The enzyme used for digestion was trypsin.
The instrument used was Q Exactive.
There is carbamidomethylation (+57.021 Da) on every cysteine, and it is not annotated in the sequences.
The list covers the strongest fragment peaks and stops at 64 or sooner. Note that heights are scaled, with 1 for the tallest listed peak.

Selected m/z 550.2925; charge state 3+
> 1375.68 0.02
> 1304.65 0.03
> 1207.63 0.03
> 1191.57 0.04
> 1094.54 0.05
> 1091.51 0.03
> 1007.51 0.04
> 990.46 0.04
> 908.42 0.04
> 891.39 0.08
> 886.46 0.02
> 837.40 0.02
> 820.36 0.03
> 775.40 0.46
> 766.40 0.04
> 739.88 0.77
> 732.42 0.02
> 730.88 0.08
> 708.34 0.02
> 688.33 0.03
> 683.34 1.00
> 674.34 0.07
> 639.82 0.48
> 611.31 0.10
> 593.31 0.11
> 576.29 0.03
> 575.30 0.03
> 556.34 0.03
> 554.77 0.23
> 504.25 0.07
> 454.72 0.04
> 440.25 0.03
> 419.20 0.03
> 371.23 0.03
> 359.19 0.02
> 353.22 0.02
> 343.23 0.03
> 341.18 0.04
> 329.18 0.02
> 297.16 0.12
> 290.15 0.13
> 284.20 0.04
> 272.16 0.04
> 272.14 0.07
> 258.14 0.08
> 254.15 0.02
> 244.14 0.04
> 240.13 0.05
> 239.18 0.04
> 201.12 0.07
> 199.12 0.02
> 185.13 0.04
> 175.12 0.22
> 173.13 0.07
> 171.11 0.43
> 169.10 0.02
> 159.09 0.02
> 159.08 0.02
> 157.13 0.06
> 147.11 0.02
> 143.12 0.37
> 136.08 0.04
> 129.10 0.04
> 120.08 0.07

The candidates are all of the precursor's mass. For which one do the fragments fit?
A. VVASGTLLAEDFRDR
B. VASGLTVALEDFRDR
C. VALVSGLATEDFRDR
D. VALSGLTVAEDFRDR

(D)

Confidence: 99%
Peaks accounted for:
| m/z | ion |
|---|---|
| 175.12 | y1 +R |
| 290.15 | y2 +D |
| 593.31 | y4 +FR |
| 297.16 | y4 2+ |
| 708.34 | y5 +D |
| 908.42 | y7 +AE |
| 454.72 | y7 2+ |
| 504.25 | y8 2+ +V |
| 554.77 | y9 2+ +T |
| 611.31 | y10 2+ +L |
| 639.82 | y11 2+ +G |
| 683.34 | y12 2+ +S |
| 739.88 | y13 2+ +L |
| 775.40 | y14 2+ +A |
| 171.11 | b2 +VA |
| 284.20 | b3 +L |
| 371.23 | b4 +S |
| 272.14 | y2-H2O |
| 575.30 | y4-H2O |
| 576.29 | y4-NH3 |
| 820.36 | y6-NH3 |
| 891.39 | y7-NH3 |
| 990.46 | y8-NH3 |
| 1091.51 | y9-NH3 |
| 674.34 | y12-H2O 2+ |
| 730.88 | y13-H2O 2+ |
| 766.40 | y14-H2O 2+ |
| 353.22 | b4-H2O |
| 143.12 | a2 |
| 343.23 | a4 |
| 157.13 | int AL-CO |
| 173.13 | int LS-CO |
| 185.13 | int AL |
| 201.12 | int LS |
| 240.13 | int LSG-H2O |
| 254.15 | int ALS-H2O |
| 258.14 | int LSG |
| 272.16 | int ALS |
| 329.18 | int ALSG |
| 359.19 | int SGLT |
| 419.20 | int DFR |
| 120.08 | imm F |